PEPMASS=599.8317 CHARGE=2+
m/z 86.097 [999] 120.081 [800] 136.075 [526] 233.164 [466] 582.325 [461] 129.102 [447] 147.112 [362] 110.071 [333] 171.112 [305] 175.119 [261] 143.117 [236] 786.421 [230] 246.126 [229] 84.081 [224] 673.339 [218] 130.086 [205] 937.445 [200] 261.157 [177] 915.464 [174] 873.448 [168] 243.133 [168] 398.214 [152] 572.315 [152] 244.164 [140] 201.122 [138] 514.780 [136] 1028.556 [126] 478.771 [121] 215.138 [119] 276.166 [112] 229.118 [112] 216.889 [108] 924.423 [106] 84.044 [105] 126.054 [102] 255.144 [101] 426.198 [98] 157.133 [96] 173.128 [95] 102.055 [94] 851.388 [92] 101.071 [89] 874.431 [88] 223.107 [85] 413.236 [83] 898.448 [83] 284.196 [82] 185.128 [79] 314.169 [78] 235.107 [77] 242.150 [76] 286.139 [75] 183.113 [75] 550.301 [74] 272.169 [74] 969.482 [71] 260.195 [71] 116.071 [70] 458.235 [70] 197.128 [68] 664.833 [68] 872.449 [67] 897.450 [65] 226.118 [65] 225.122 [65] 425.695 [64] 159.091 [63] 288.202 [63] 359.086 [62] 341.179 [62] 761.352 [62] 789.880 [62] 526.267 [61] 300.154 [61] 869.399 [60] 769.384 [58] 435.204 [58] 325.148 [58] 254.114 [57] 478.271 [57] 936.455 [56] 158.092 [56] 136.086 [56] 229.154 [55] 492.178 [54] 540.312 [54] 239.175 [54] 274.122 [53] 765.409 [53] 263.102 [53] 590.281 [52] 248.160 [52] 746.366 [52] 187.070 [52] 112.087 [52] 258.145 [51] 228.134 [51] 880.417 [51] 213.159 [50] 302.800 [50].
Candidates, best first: {"VALEIFQHNK": "firm"}
PTMs: none | Calculated monoisotopic mass: 1197.6506 Da | Precursor mass error: -1.5 ppm | Intensity explained: 46% | Backbone bonds with an ion: 9 of 9 | Protein: Large ribosomal subunit protein mL39 (Mrpl39, Q9JKF7) | Location: 222-231 | Taxon: Mus musculus | Precursor neutral mass: 1197.649 Da | Residues whose order the peaks leave open: none
Fragment matches:
mz,ion
84.04,Imm-E-H2O
84.08,Imm-K-NH3
86.10,Imm-L/I
101.07,Imm-Q
102.06,Imm-E
110.07,Imm-H
120.08,Imm-F
129.10,y1-H2O
130.09,y1-NH3
143.12,a2
147.11,y1
171.11,b2
261.16,y2
284.20,b3
314.17,internal ALE
398.21,y3
413.24,b4
458.24,y7²⁺
514.78,y8²⁺
526.27,y4
550.30,y9²⁺
673.34,y5
769.38,y6-NH3
786.42,y6
897.45,y7-H2O
898.45,y7-NH3
915.46,y7
1028.56,y8

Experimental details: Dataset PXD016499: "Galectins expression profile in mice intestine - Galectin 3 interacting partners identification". Sample source (organism): Mus musculus. Sample details: strain: C57BL/6; material: jejunum enterocytes. Enzymatic digestion was performed using trypsin. Fragmentation | HCD.